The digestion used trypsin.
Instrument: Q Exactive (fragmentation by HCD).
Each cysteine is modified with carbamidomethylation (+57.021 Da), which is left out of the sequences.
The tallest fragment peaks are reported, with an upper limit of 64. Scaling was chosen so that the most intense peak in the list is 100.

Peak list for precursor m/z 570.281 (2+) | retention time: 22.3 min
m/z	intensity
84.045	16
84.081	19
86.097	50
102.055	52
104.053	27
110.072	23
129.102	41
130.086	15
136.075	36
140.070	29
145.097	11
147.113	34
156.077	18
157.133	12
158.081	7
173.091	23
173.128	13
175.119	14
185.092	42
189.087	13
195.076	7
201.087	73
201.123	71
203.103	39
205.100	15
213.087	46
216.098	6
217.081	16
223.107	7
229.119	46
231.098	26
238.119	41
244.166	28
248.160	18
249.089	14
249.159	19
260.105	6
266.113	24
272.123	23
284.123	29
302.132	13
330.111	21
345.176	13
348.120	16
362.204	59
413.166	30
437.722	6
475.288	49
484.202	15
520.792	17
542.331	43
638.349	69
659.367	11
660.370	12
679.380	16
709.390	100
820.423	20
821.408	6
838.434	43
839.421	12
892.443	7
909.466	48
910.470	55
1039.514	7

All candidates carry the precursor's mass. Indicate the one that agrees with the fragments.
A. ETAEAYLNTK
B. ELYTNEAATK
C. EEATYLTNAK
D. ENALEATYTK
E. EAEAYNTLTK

Which one? A, ETAEAYLNTK. Per candidate, the matched b and y ions number 10 for A, 2 for B, 2 for C, 2 for D and 3 for E.

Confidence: 99%
Peak assignments:
Imm-E-H2O: 84.045
Imm-K-NH3: 84.081
Imm-L/I: 86.097
a_1: 102.055
y_1-H2O: 129.102
y_1-NH3: 130.086
Imm-Y: 136.075
int. TA-CO: 145.097
y_1: 147.113
int. TA: 173.091
int. AE: 201.087
a_2: 203.103
b_2-H2O: 213.087
int. NT: 216.098
b_2: 231.098
y_2: 248.160
int. AEA: 272.123
b_3-H2O: 284.123
b_3: 302.132
y_3-NH3: 345.176
y_3: 362.204
b_4-H2O: 413.166
y_4: 475.288
b_5-H2O: 484.202
y_5: 638.349
y_6: 709.390
y_7-H2O: 820.423
y_7-NH3: 821.408
y_7: 838.434
y_8-NH3: 892.443
y_8: 909.466
y_8 isotope: 910.470